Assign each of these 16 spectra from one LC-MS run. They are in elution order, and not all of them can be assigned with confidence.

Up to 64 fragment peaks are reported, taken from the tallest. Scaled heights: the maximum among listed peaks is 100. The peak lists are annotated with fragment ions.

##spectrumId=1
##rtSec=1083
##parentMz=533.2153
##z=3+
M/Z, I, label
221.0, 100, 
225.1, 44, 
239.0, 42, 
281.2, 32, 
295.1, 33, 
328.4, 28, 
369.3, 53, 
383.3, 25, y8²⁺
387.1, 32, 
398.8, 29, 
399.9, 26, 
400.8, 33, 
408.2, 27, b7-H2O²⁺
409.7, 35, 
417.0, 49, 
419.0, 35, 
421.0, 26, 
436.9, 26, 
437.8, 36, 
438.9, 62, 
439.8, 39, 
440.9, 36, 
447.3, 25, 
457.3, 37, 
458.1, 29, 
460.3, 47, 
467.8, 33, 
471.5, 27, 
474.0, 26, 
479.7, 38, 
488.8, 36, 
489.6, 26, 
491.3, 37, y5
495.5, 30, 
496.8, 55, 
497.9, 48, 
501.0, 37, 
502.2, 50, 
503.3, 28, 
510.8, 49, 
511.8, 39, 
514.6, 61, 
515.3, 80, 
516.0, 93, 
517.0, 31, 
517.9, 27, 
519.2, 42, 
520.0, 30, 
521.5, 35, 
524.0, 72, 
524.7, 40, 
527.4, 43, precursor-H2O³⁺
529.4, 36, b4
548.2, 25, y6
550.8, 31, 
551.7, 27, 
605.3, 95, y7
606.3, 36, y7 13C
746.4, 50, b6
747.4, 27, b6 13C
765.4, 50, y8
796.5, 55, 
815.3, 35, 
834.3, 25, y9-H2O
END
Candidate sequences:
1. RNEEC[+57.0215]GSC[+57.0215]GGSGAEK | 0.90

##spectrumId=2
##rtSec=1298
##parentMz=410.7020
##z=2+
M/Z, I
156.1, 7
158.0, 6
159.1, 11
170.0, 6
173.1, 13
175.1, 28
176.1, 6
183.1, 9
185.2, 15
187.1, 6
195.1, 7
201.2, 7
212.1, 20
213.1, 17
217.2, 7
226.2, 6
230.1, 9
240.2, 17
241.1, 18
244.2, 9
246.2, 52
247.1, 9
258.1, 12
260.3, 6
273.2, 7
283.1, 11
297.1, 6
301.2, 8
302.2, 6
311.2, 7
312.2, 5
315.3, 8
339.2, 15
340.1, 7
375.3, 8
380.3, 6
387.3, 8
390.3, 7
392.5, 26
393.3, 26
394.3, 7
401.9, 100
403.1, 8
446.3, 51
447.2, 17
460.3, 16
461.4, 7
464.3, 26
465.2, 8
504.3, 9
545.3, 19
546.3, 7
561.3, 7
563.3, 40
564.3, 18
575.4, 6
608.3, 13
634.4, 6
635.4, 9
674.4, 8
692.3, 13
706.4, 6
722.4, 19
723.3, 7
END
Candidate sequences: no reliable match

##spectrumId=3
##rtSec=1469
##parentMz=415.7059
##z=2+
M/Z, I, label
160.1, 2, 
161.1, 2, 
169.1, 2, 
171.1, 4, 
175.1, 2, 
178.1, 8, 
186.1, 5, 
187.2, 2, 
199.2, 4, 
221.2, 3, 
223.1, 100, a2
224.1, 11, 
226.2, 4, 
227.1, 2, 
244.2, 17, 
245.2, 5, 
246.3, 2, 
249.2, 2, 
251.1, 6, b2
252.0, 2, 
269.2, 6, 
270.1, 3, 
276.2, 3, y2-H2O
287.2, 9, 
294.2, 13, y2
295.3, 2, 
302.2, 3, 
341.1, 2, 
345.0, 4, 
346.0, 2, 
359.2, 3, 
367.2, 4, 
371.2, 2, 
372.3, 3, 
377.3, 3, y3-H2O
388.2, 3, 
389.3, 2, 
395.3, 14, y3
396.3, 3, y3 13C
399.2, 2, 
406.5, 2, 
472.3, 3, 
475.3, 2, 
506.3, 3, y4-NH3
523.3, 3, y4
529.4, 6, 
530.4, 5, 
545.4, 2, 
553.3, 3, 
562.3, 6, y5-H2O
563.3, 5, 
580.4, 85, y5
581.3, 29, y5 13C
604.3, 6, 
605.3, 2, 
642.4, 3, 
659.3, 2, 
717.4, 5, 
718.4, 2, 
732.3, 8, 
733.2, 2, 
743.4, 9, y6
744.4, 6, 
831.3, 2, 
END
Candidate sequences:
1. SYGQTFK | 0.90

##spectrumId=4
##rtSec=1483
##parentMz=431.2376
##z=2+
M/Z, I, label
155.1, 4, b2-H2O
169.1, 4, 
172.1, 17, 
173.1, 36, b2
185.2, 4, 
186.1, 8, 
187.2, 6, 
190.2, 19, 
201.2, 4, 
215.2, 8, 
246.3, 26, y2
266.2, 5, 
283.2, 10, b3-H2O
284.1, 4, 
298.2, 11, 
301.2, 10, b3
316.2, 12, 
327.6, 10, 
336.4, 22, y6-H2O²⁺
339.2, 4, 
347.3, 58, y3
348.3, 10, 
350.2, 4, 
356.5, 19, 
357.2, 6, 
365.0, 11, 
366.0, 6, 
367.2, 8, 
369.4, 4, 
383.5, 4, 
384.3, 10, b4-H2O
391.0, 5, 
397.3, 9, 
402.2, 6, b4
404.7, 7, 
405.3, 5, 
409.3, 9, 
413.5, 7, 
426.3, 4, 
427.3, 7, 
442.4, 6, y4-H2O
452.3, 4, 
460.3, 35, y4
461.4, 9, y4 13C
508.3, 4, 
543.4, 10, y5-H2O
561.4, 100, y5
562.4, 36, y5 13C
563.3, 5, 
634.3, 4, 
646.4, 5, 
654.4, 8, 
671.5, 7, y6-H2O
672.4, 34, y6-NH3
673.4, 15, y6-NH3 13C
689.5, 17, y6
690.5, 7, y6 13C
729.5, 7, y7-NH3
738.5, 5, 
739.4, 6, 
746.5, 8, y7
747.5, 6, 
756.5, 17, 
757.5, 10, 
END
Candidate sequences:
1. DGQTLTVK | 0.95

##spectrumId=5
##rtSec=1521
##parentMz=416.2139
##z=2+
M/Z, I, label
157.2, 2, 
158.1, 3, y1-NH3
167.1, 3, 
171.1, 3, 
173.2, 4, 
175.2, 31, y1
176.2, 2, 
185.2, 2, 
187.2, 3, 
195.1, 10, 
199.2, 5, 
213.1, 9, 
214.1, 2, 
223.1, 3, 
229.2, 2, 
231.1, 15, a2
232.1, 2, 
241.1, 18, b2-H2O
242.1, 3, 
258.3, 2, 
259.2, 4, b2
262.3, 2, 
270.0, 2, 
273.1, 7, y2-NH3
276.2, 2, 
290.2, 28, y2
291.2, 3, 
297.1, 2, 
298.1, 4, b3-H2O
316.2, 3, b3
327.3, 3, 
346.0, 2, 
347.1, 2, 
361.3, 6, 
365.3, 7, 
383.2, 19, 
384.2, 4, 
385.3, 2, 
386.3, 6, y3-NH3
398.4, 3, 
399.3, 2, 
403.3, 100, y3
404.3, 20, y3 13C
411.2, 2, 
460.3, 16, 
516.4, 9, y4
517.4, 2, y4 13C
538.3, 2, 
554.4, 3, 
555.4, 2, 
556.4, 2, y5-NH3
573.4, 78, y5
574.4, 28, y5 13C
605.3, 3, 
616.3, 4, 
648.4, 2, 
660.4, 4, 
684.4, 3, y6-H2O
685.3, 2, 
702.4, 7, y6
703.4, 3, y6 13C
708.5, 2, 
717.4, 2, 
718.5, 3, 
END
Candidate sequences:
1. EEGIIDR | 0.98

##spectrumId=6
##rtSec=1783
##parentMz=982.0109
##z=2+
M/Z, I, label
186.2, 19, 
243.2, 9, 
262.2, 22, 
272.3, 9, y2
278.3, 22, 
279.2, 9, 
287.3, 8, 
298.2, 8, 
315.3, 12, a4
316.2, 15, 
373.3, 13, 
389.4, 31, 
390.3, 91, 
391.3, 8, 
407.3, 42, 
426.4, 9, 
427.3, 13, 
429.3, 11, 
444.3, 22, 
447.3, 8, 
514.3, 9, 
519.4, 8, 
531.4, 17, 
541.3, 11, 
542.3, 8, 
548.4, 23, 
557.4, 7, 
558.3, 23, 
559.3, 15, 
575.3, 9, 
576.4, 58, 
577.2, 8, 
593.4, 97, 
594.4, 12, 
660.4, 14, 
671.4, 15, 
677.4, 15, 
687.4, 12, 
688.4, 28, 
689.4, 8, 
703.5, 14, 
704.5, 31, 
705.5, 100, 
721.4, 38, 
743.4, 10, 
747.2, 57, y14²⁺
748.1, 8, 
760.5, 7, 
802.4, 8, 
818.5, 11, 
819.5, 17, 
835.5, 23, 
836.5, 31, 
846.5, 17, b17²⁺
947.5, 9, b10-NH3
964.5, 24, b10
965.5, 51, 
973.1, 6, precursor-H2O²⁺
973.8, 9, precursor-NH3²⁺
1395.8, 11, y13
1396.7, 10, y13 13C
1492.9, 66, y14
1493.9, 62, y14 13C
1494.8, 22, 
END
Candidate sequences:
1. EGVGKPPEAVLETGPTEPR | 0.20
2. NYPLANSLVNGMTTLTPR isolated at M+1 | 0.10

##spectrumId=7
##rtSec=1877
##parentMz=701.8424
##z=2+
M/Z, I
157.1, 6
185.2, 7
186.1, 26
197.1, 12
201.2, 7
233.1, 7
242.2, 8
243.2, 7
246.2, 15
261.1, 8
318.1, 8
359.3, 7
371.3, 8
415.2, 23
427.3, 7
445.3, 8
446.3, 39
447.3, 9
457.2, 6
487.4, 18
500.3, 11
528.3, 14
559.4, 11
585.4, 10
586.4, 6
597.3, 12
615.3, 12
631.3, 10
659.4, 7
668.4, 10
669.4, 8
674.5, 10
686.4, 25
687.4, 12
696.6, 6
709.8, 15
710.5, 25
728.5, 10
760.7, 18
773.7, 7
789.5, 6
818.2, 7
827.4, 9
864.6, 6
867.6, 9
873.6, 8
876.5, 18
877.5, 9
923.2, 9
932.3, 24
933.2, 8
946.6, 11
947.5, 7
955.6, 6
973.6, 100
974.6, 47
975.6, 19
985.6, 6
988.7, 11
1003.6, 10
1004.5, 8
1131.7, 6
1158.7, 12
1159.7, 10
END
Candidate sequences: unidentified

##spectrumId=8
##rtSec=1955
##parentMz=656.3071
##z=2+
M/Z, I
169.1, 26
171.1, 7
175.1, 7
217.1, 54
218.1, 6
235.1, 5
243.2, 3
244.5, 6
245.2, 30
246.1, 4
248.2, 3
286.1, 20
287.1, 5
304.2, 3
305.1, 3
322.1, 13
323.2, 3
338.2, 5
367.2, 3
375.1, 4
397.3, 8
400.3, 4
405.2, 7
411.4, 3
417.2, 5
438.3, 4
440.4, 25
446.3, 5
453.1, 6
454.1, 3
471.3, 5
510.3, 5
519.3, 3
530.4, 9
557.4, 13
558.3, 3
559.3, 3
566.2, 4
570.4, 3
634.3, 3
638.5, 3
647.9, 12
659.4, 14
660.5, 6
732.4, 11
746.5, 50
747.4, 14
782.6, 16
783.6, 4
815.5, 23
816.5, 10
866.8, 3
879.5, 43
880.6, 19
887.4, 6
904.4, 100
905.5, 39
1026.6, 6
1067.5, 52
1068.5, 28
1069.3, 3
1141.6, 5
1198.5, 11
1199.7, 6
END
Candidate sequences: no peptide assigned

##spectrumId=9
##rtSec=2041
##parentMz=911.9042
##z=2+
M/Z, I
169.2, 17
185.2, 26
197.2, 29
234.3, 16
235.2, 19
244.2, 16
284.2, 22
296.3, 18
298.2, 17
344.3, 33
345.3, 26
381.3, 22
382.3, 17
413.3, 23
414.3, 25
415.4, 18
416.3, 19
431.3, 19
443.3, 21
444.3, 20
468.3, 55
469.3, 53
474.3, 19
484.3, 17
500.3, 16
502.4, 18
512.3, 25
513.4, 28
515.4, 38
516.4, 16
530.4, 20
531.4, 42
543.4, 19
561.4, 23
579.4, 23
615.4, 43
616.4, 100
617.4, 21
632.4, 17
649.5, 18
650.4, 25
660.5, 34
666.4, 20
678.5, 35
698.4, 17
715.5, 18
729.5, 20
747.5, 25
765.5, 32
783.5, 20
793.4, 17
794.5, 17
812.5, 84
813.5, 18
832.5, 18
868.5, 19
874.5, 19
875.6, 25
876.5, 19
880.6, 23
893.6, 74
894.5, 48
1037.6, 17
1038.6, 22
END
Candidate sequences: unassigned

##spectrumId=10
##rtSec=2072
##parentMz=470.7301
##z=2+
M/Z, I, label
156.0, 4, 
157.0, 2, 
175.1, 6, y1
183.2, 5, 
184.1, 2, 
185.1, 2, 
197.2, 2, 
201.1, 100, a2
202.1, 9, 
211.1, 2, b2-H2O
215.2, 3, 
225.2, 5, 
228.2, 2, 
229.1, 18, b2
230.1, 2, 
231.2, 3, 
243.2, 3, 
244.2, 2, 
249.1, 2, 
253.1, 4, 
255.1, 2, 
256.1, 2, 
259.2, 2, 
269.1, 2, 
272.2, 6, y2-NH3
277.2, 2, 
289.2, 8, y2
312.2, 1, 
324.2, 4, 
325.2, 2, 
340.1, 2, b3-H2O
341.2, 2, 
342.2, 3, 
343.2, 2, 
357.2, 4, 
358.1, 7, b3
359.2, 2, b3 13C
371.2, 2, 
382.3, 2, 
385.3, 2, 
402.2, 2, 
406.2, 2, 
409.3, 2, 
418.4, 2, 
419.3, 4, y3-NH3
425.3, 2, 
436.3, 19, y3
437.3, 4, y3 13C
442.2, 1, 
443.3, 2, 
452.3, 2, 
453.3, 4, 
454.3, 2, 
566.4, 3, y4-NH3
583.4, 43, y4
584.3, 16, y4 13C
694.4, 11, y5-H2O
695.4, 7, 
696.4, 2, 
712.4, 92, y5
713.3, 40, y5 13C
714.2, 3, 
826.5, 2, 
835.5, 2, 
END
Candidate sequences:
1. DIEFFNR | 0.90

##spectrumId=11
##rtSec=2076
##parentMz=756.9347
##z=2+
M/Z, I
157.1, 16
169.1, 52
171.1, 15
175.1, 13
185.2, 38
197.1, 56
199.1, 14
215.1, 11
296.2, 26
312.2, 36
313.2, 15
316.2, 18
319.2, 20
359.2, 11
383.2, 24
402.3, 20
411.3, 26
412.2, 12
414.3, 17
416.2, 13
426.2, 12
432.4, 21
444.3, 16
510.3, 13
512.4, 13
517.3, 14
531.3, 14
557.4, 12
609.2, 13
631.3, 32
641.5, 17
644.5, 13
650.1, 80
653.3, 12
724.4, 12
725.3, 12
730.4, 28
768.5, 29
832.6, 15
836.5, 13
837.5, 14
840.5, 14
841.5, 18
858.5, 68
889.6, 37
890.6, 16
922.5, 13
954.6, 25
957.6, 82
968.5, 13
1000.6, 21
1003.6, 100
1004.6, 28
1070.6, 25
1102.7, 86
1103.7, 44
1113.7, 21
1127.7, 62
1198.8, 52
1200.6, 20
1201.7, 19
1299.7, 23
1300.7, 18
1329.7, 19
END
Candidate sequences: unidentified

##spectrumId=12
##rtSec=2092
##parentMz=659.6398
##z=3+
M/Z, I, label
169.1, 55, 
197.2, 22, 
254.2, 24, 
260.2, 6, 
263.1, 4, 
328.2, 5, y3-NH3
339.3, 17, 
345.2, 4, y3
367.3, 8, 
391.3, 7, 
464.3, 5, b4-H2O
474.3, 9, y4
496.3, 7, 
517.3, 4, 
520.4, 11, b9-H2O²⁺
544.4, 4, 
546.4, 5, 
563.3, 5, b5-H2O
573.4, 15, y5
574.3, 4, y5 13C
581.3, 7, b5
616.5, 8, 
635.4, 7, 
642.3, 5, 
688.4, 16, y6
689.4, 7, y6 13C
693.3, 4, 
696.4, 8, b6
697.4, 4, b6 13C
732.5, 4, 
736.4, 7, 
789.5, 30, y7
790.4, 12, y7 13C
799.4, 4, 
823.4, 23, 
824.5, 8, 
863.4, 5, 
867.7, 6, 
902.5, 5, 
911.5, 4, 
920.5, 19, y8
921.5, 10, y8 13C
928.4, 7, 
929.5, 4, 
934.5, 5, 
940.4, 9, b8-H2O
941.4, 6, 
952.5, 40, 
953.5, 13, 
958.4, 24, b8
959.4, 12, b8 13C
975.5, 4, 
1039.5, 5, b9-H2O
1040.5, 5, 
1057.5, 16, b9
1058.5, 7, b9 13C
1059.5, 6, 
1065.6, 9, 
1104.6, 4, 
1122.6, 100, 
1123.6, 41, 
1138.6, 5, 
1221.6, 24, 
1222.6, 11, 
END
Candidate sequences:
1. EHTNVDFDVMTDVEVAR | 0.99

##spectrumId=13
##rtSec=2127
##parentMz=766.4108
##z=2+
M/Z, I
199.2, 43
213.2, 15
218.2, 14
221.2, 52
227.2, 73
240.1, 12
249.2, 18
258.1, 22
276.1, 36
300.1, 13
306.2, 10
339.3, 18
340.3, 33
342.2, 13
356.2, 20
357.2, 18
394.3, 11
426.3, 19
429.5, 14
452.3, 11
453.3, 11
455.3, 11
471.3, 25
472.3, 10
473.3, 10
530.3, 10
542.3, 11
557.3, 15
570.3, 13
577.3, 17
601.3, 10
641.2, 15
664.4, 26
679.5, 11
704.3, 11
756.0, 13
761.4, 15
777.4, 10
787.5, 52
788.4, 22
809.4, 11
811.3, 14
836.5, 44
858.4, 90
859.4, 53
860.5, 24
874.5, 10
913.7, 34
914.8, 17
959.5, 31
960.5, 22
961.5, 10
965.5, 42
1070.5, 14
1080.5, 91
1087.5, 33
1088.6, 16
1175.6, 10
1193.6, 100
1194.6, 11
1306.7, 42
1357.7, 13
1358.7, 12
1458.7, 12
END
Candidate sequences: unknown

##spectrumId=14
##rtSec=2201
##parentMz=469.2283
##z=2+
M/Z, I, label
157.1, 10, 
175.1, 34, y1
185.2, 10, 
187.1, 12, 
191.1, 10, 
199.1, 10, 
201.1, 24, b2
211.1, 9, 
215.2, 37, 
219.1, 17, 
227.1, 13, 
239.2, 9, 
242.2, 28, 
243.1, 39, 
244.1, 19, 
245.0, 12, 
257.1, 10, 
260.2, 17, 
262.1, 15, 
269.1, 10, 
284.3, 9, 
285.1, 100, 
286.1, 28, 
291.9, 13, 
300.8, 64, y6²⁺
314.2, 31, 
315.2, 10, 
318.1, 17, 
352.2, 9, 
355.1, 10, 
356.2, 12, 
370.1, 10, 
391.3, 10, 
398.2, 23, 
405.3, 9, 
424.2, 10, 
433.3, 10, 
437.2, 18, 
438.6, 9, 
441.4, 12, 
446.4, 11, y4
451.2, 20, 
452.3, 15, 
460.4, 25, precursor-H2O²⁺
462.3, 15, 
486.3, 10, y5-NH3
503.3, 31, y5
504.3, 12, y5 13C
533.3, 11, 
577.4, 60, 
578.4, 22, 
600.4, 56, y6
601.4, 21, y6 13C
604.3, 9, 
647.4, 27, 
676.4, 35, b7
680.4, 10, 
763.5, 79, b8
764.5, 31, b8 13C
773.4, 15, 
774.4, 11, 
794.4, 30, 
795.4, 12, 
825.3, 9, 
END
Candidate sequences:
1. EAHPGSPSR | 0.50

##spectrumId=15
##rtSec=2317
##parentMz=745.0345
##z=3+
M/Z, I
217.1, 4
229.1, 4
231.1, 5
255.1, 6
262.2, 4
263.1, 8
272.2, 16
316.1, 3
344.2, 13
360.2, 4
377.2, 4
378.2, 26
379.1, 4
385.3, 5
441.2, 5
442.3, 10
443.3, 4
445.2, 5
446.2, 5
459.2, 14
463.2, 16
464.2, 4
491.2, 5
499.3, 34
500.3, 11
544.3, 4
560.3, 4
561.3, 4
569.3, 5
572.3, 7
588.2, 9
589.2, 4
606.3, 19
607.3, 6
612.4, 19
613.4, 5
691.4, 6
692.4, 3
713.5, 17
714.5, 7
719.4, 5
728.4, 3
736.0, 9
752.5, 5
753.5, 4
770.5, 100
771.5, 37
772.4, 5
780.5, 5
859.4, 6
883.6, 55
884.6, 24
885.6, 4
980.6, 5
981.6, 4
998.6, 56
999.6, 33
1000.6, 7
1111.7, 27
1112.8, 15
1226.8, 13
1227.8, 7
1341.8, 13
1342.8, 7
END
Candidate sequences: unassigned

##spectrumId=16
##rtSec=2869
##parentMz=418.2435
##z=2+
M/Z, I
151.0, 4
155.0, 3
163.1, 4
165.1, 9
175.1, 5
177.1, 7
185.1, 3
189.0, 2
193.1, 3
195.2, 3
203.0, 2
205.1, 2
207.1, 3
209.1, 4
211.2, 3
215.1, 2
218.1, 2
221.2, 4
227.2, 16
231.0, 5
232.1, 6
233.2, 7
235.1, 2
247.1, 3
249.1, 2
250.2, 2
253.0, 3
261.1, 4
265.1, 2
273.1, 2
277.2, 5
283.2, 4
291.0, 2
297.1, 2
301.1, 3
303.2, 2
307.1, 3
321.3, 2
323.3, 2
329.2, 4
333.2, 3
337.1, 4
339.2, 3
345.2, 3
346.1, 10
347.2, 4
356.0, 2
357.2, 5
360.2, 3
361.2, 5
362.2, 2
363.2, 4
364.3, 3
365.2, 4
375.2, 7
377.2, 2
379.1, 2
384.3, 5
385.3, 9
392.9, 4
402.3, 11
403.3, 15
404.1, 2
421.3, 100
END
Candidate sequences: none found

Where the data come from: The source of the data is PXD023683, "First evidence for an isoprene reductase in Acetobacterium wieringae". Sample details: organism: enrichment culture (Acetobacterium wieringae and Comamonas sp.); material: cells; medium: H2/bicarbonate minimal medium; treatment: isoprene; time: 10 days. Proteolytic enzyme: trypsin. Data were collected with HCD fragmentation on Orbitrap Fusion Lumos. Expect fragment mass errors of up to 0.5 m/z.